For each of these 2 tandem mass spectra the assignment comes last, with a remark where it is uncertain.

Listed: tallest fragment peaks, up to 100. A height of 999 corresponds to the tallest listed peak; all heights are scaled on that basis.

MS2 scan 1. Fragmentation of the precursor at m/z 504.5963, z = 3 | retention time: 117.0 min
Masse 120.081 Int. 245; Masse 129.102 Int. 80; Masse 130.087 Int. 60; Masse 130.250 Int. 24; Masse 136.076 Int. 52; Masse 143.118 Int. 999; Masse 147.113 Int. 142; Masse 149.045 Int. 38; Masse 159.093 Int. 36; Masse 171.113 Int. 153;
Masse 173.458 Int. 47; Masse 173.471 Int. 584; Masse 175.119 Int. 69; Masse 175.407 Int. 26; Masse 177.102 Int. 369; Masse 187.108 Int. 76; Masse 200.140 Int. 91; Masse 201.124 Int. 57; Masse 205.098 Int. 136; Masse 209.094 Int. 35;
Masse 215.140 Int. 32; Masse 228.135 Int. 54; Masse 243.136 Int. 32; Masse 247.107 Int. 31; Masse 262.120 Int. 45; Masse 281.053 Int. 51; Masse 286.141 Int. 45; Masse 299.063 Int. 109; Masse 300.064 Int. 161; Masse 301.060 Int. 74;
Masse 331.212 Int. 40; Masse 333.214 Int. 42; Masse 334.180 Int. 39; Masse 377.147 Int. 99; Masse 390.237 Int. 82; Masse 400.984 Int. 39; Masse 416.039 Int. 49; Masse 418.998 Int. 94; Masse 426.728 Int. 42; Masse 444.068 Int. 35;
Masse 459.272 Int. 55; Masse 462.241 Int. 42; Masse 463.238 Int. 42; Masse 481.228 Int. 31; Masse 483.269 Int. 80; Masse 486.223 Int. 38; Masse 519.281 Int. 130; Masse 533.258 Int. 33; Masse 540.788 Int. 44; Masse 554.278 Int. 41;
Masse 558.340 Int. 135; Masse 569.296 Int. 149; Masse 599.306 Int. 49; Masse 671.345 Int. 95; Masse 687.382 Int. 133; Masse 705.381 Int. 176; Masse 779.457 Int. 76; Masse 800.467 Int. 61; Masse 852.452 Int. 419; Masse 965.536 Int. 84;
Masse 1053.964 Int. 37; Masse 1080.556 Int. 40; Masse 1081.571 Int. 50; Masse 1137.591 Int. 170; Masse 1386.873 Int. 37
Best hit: GIGFGDIFK[Carboxymethyl]EGSVK
Certainty: 0.75
Ions assigned: F immonium (120.081), y1-H2O+ (129.102), y1-NH3+ (130.087), a2+ (143.118), y1+ (147.113), b2+ (171.113), int GF-CO (177.102), y4-NH3++ (187.108), a3+ (200.140), int GF (205.098), b3+ (228.135), int GFG (262.120), int GDI (286.141), y3+ (333.214), int FK[Carboxymethyl] (334.180), int GFGD (377.147), y4+ (390.237), y7++ (426.728), y8++ (483.269), y5+ (519.281), y9++ (540.788), y10++ (569.296), y12++ (671.345), y6+ (705.381), y7+ (852.452), y8+ (965.536), y9+ (1080.556), y10+ (1137.591)

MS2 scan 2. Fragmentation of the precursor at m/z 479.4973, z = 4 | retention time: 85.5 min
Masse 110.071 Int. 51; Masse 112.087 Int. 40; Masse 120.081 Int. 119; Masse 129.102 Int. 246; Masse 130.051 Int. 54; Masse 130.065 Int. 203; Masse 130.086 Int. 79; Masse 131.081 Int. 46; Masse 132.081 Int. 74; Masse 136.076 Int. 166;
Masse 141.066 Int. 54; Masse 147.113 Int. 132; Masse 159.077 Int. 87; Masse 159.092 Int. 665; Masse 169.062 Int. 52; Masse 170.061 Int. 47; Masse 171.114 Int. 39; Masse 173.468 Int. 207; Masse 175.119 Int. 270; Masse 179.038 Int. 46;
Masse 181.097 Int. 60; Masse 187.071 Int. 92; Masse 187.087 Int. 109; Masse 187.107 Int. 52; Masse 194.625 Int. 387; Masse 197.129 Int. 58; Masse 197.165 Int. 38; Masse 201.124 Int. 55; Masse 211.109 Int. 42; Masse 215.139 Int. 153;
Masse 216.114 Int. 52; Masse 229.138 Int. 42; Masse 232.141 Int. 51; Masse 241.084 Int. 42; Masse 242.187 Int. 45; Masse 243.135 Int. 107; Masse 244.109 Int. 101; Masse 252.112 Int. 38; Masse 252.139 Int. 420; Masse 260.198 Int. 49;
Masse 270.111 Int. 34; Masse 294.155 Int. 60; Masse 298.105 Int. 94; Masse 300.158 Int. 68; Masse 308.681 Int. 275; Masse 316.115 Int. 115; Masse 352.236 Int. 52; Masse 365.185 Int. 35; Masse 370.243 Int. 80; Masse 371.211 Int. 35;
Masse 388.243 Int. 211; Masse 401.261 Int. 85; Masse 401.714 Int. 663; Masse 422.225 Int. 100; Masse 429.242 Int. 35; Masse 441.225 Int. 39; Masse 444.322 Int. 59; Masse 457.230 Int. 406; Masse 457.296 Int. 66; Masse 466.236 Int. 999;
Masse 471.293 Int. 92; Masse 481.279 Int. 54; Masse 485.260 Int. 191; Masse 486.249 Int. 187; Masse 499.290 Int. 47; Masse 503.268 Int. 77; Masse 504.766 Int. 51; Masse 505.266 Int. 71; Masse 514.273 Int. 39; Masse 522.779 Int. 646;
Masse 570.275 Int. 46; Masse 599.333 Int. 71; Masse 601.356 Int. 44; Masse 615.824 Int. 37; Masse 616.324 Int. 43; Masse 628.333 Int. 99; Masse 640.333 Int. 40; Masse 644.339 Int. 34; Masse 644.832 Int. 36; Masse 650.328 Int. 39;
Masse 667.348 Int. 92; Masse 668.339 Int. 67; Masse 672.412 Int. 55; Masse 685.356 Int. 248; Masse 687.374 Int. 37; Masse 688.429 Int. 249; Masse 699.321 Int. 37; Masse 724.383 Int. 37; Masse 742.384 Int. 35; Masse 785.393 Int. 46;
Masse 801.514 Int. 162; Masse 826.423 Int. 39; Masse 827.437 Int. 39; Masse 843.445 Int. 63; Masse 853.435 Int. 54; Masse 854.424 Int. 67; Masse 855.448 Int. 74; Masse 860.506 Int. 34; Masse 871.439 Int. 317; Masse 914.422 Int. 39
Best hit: KLQEEGWLEGELN[Deamidated]GRR
Certainty: 0.99
Bond coverage: 12 of 15
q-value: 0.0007
Protein match: CD2-associated protein (CD2AP, Q9Y5K6)
Organism: Homo sapiens
Stretches of unproven order: K1-L2, G10-E11, G14-R15
Ions assigned: R-NH3 immonium (112.087), y3+++ (130.086), int EG-CO (159.077), W immonium (159.092), int EG-H2O (169.062), y1+ (175.119), int EG (187.071), y3++ (194.625), int LE-CO (215.139), int GW-CO (216.114), b2+ (242.187), int LE (243.135), int GW (244.109), y4++ (252.139), int EEG-H2O (298.105), int LEG (300.158), y5++ (308.681), int EEG (316.115), b3-H2O+ (352.236), b3+ (370.243), y3+ (388.243), y7++ (401.714), y8-H2O++ (457.230), y8++ (466.236), a4+ (471.293), b4-H2O+ (481.279), y4-H2O+ (485.260), y4-NH3+ (486.249), b4+ (499.290), y4+ (503.268), y9++ (522.779), y5-NH3+ (599.333), y10++ (615.824), y10++ isotope (616.324), b5+ (628.333), b6-H2O+ (667.348), b6+ (685.356), y7-NH3+ (785.393), a7+ (843.445), b7+ (871.439)

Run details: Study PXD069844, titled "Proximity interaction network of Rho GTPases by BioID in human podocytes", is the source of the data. Species of origin: Homo sapiens. The protease used was trypsin. Instrument for these spectra: Orbitrap Fusion.